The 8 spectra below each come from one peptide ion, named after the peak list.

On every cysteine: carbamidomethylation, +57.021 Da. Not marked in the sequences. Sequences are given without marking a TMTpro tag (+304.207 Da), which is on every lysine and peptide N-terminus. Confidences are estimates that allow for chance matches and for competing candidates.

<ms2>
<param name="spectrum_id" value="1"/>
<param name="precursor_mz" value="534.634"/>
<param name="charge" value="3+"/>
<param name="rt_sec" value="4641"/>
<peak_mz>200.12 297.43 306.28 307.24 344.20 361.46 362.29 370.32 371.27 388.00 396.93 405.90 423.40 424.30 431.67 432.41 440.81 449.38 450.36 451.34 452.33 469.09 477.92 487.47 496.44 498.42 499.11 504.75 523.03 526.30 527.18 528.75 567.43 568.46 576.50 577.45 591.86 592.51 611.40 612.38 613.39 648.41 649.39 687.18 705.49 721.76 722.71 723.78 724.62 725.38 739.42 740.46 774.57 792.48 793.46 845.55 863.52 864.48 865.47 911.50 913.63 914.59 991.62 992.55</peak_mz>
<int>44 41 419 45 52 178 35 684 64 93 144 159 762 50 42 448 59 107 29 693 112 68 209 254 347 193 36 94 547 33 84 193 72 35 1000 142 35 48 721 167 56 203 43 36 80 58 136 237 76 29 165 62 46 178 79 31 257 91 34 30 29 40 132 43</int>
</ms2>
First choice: ETIGSAQCK (confident)
Explained intensity: 74% | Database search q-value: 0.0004 | Residues the ladder does not order: E1-I3
Explained peaks: 451.34 = y1 | 611.40 = y2 | 306.28 = y2++ | 739.42 = y3 | 370.32 = y3++ | 405.90 = y4++ | 449.38 = y5++ | 477.92 = y6++ | 648.41 = b3 | 705.49 = b4 | 792.48 = b5 | 396.93 = b5++ | 863.52 = b6 | 432.41 = b6++ | 991.62 = b7 | 496.44 = b7++ | 576.50 = b8++ | 344.20 = b4-H2O++ | 388.00 = b5-H2O++ | 845.55 = b6-H2O | 423.40 = b6-H2O++ | 487.47 = b7-H2O++ | 567.43 = b8-H2O++ | 528.75 = p-H2O+++ | 452.33 = y1 isotope | 612.38 = y2 isotope | 649.39 = b3 isotope | 740.46 = y3 isotope | 864.48 = b6 isotope | 992.55 = b7 isotope

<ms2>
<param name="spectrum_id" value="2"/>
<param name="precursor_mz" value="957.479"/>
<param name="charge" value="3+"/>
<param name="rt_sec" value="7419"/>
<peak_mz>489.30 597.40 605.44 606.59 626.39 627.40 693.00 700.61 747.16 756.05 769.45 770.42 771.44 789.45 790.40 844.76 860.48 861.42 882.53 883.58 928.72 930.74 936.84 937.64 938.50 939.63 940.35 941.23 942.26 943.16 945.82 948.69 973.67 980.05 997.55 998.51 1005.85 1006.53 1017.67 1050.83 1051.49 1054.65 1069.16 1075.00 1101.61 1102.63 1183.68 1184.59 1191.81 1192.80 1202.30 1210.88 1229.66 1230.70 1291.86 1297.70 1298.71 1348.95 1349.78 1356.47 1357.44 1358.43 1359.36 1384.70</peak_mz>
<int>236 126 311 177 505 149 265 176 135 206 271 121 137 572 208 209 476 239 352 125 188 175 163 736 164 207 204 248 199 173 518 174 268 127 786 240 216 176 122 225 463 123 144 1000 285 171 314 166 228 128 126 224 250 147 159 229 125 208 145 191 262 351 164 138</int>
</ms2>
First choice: YETALDGENSSGLQQLAYHTVNR (confident)
Explained intensity: 58% | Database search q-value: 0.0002 | Residues the ladder does not order: T3-A4, G12-L13, T20-V21
Explained peaks: 489.30 = y4 | 626.39 = y5 | 789.45 = y6 | 860.48 = y7 | 973.67 = y8 | 1101.61 = y9 | 1229.66 = y10 | 700.61 = y12++ | 844.76 = y15++ | 937.64 = y17++ | 1051.49 = y19++ | 1202.30 = y22++ | 597.40 = b2 | 769.45 = b4 | 882.53 = b5 | 997.55 = b6 | 1054.65 = b7 | 1183.68 = b8 | 1297.70 = b9 | 1384.70 = b10 | 1191.81 = b19++ | 1291.86 = b21++ | 1348.95 = b22++ | 771.44 = y6-H2O | 756.05 = b12-H2O++ | 627.40 = y5 isotope | 770.42 = b4 isotope | 790.40 = y6 isotope | 861.42 = y7 isotope | 883.58 = b5 isotope | 998.51 = b6 isotope | 1102.63 = y9 isotope | 1184.59 = b8 isotope | 1230.70 = y10 isotope | 1298.71 = b9 isotope

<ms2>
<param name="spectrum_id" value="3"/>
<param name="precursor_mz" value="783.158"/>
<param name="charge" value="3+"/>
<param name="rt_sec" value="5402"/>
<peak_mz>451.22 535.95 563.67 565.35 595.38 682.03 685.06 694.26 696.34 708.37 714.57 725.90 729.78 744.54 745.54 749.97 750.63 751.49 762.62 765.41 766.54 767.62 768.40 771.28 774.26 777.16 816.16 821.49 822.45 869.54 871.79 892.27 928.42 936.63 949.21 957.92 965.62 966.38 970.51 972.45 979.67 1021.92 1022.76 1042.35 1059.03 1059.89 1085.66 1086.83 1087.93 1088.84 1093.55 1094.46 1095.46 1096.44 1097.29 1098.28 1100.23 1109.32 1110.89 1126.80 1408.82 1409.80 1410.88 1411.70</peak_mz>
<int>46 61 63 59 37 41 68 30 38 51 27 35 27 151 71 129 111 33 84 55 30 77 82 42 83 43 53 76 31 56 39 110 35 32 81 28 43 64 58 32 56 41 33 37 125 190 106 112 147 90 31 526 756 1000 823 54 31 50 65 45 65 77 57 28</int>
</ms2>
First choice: LKELEKENK (fairly confident)
Explained intensity: 8% | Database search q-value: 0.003 | Residues the ladder does not order: K2-E3, L4-E5
Explained peaks: 451.22 = y1 | 565.35 = y2 | 694.26 = y3 | 1126.80 = y4 | 685.06 = y6++ | 965.62 = y8++ | 979.67 = b3 | 892.27 = b7++ | 949.21 = b8++

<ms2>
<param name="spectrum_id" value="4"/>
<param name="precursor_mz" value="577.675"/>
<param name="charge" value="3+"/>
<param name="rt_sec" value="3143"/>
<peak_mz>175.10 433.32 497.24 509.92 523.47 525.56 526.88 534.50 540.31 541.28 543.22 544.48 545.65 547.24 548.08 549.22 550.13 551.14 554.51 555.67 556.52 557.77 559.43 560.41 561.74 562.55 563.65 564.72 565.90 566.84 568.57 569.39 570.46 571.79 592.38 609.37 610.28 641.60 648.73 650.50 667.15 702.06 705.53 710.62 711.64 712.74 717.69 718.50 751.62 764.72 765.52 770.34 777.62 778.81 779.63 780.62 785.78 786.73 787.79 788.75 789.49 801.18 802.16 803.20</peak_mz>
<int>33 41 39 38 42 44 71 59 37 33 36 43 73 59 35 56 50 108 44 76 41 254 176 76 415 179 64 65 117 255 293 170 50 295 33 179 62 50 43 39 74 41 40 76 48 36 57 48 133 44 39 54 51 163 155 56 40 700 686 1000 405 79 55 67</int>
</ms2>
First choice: QQKEPLSHR (confident)
Explained intensity: 14% | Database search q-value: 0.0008 | Residues the ladder does not order: Q2-E4, P5-H8
Explained peaks: 175.10 = y1 | 609.37 = y5 | 433.32 = b1 | 561.74 = b4++ | 778.81 = b8++ | 571.79 = p-H2O+++

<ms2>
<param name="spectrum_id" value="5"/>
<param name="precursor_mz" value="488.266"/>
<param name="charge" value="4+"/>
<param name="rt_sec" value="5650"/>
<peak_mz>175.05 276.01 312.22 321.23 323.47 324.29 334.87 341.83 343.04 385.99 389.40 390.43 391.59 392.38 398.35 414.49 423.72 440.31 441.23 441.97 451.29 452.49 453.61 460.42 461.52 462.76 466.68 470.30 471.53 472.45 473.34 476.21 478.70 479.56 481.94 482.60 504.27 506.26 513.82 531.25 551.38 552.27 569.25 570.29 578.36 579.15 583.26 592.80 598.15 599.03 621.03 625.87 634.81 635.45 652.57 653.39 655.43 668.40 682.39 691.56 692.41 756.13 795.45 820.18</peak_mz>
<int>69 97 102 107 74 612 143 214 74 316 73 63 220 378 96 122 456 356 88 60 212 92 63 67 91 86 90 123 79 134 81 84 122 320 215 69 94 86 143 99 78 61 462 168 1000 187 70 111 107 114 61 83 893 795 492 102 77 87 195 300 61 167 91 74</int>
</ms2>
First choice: RADHLEELLEQHR (confident)
Explained intensity: 55% | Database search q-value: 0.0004 | Residues the ladder does not order: R1-D3, H4-E6
Explained peaks: 175.05 = y1 | 312.22 = y2 | 440.31 = y3 | 569.25 = y4 | 682.39 = y5 | 341.83 = y5++ | 795.45 = y6 | 398.35 = y6++ | 652.57 = y10++ | 324.29 = b3++ | 513.82 = b6++ | 578.36 = b7++ | 385.99 = b7+++ | 634.81 = b8++ | 423.72 = b8+++ | 691.56 = b9++ | 756.13 = b10++ | 820.18 = b11++ | 551.38 = y4-H2O | 625.87 = b8-H2O++ | 461.52 = b1 or b9+++ | 441.23 = y3 isotope | 570.29 = y4 isotope

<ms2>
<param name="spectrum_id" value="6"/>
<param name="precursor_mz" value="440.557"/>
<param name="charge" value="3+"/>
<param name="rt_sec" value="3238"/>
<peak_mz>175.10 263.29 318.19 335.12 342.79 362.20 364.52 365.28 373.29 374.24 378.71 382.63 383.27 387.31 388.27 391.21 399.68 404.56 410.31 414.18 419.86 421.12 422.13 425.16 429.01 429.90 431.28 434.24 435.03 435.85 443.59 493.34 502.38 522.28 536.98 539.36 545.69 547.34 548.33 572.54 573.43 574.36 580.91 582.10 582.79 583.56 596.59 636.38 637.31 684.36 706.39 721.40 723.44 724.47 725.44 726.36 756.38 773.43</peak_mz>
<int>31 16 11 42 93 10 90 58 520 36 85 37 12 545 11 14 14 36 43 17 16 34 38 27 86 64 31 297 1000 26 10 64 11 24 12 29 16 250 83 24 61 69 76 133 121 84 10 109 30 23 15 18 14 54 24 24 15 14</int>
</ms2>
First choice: GCNHLVCR (confident)
Explained intensity: 35% | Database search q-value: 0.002 | Residues the ladder does not order: G1-C2
Explained peaks: 175.10 = y1 | 335.12 = y2 | 434.24 = y3 | 547.34 = y4 | 684.36 = y5 | 342.79 = y5++ | 522.28 = b2 | 636.38 = b3 | 387.31 = b4++ | 493.34 = b6++ | 573.43 = b7++ | 548.33 = y4 isotope | 637.31 = b3 isotope

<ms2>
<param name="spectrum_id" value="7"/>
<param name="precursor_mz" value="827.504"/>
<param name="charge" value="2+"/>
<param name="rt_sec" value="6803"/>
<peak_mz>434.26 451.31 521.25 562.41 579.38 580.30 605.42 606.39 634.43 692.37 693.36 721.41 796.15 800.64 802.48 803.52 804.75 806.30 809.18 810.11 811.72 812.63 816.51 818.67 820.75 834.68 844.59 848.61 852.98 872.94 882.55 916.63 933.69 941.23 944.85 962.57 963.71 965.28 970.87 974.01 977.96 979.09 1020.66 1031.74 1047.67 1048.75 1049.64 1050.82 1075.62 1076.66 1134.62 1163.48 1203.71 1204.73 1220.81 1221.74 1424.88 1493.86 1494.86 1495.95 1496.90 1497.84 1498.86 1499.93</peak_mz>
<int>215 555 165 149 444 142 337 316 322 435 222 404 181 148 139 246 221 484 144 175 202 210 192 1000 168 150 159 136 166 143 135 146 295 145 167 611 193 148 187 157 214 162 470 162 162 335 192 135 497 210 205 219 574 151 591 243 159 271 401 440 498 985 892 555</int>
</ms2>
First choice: ESLSLQLQK (confident)
Explained intensity: 46% | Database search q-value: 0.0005 | Residues the ladder does not order: L5-Q6
Explained peaks: 451.31 = y1 | 579.38 = y2 | 692.37 = y3 | 933.69 = y5 | 1020.66 = y6 | 1220.81 = y8 | 434.26 = b1 | 521.25 = b2 | 634.43 = b3 | 721.41 = b4 | 962.57 = b6 | 1075.62 = b7 | 1203.71 = b8 | 562.41 = y2-NH3 | 803.52 = y4-NH3 | 916.63 = y5-NH3 | 816.51 = b5-H2O | 1047.67 = a7 | 818.67 = p-H2O++ | 580.30 = y2 isotope | 693.36 = y3 isotope | 963.71 = b6 isotope | 1076.66 = b7 isotope | 1204.73 = b8 isotope | 1221.74 = y8 isotope

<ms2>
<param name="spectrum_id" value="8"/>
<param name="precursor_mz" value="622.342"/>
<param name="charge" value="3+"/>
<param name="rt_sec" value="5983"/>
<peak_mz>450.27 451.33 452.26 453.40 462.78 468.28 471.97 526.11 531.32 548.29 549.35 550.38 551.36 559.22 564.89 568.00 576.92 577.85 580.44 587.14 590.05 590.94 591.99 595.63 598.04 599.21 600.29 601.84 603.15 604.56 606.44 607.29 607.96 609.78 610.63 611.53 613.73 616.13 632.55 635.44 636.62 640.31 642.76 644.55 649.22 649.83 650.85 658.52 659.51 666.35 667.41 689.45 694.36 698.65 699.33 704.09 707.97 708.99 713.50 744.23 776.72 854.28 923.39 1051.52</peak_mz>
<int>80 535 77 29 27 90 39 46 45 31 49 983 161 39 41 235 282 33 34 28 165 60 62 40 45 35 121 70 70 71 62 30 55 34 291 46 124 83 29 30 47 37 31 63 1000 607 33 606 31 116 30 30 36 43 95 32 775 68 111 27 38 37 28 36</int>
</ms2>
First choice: YPTPCQTYVK (confident)
Explained intensity: 63% | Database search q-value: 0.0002 | Residues the ladder does not order: P2-T3, P4-C5
Explained peaks: 451.33 = y1 | 550.38 = y2 | 713.50 = y3 | 600.29 = y7++ | 699.33 = y9++ | 468.28 = b1 | 666.35 = b3 | 923.39 = b5 | 1051.52 = b6 | 576.92 = b7++ | 658.52 = b8++ | 707.97 = b9++ | 568.00 = b7-H2O++ | 649.22 = b8-H2O++ | 452.26 = y1 isotope | 551.36 = y2 isotope | 667.41 = b3 isotope

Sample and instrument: Origin (species): Homo sapiens. Biotin labeling (500 µM, 1 h), streptavidin pulldown, on-bead trypsin digestion, TMT10plex labeling, high-pH reversed-phase fractionation into 8 fractions; nano-LC C18 on Orbitrap Fusion with multinotch SPS-MS3; Proteome Discoverer 2.4. Experimental condition: strain: HEK293A; material: cells; extract: streptavidin pulldown of biotinylated proteins; multiplexed conditions: Galphaq(Q209L)-TurboID, Galphaq(wild type)-TurboID, TurboID-CaaX control. The peptides result from digestion with trypsin. Instrument and fragmentation method: Orbitrap Fusion, CID. Fragment m/z values are accurate only to about 0.5.